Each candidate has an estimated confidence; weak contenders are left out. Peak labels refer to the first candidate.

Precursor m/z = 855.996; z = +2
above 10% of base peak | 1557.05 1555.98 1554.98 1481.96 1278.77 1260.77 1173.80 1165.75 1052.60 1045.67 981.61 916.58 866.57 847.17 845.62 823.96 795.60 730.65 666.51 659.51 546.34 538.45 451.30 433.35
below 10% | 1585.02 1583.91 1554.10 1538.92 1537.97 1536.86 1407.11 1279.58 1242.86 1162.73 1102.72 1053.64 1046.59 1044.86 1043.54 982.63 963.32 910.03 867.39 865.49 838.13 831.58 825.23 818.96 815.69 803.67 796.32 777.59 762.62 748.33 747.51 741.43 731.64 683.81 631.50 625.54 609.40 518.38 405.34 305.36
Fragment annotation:
y1+ 451.30
y2+ 538.45
y3+ 609.40
y4+ 666.51
y5+ 795.60
y6+ 866.57
y7+ 981.61
y8+ 1052.60
y9+ 1165.75
y10+ 1278.77
b1+ 433.35
b2+ 546.34
b3+ 659.51
b4+ 730.65
b5+ 845.62
b6+ 916.58
b7+ 1045.67
b8+ 1102.72
b9+ 1173.80
b10+ 1260.77
y5-H2O+ 777.59
b10-H2O+ 1242.86
a1+ 405.34
a3+ 631.50
precursor-H2O++ 847.17
b4+ 13C 731.64
y6+ 13C 867.39
y7+ 13C 982.63
b7+ 13C 1046.59
y8+ 13C 1053.64
y10+ 13C 1279.58
Ranked matches:
#1 (+304.21)-QLIADAEGASK(+304.21) (0.99)
PTMs: a TMTpro tag on the N-terminus and a TMTpro tag on K11
Calculated mass: 1709.9809 Da
Backbone bonds with an ion: 10 of 10
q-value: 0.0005
Source protein: Arginine biosynthesis bifunctional protein ArgJ (argJ, A0A5P2D9A4)

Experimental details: Organism(s): Streptomyces venezuelae. The sample: strain: NRRL B-65442; material: mycelium from agar colonies; time: 5 days; mixed channels: wild type and mtrA deletion, each on MYM agar and R2YE agar; genome: NZ_CP018074.1. The peptides come from proteins digested with trypsin. Fragmentation: CID; instrument: Orbitrap Eclipse. Low-resolution MS/MS; allow 0.5 m/z on fragment masses.